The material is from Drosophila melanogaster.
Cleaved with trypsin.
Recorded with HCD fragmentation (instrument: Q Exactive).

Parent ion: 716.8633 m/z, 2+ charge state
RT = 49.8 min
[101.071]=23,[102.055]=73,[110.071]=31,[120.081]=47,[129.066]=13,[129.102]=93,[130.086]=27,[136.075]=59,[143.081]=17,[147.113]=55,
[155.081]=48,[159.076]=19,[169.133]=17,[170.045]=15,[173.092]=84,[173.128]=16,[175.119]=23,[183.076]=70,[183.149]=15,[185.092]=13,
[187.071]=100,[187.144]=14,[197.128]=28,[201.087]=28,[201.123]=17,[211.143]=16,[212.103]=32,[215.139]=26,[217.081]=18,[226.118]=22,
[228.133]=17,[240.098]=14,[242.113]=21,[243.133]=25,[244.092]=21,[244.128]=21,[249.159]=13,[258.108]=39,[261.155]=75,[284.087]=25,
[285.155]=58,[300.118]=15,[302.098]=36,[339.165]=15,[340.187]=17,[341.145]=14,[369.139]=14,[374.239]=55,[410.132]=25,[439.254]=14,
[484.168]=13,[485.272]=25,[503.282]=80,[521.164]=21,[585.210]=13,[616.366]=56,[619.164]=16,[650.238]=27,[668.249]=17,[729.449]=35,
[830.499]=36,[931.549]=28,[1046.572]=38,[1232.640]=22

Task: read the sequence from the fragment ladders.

The precursor at m/z 716.8633, charge 2+, has a neutral mass of 1431.712 Da.

We read the y series from the C-terminus, starting from water plus a proton (19.018):
y1 147.113: +128.095 = K
y2 261.155: +114.042 = N
y3 374.239: +113.084 = L/I
y4 503.282: +129.043 = E
y5 616.366: +113.084 = L/I
y6 729.449: +113.083 = L/I
y7 830.499: +101.050 = T
y8 931.549: +101.050 = T
y9 1046.572: +115.023 = D
y? 1232.640: +186.068 = perhaps W, or A + D, or E + G (order unknown)
From the final y ion to the whole peptide (MH+): 200.08 = perhaps A + E, or C + P (order unknown)

We read the b series from the N-terminus, starting from a proton (1.007):
b2 201.087: +200.080 = perhaps A + E, or C + P (order unknown)
b3 258.108: +57.021 = G

Across the two ladders, b 258.108 to the complement of y 1046.572: 129.05 = E

These steps get as far as (200.080 Da)GEDTTLLELNK, leaving the gaps open. L is written for L/I.

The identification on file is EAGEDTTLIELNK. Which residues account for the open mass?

200.080 Da is EA, whose residues add up to 200.080.
Its calculated mass is 1431.709 Da, and the precursor gives 1431.712.

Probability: 0.99
Identified fragments:
147.113,y1 +K
261.155,y2 +N
374.239,y3 +L
503.282,y4 +E
616.366,y5 +I
729.449,y6 +L
830.499,y7 +T
931.549,y8 +T
1046.572,y9 +D
1232.640,y11 +GE
201.087,b2 +EA
258.108,b3 +G
129.102,y1-H2O
130.086,y1-NH3
244.128,y2-NH3
485.272,y4-H2O
183.076,b2-H2O
240.098,b3-H2O
369.139,b4-H2O
484.168,b5-H2O
585.210,b6-H2O
102.055,a1
173.092,a2
101.071,AG-CO internal
129.066,AG internal
159.076,GE-CO internal
187.071,GE internal
187.144,TL-CO internal
197.128,TL-H2O internal
215.139,TL internal
217.081,DT internal
228.133,LN internal
243.133,IE internal
284.087,GED-H2O internal
302.098,GED internal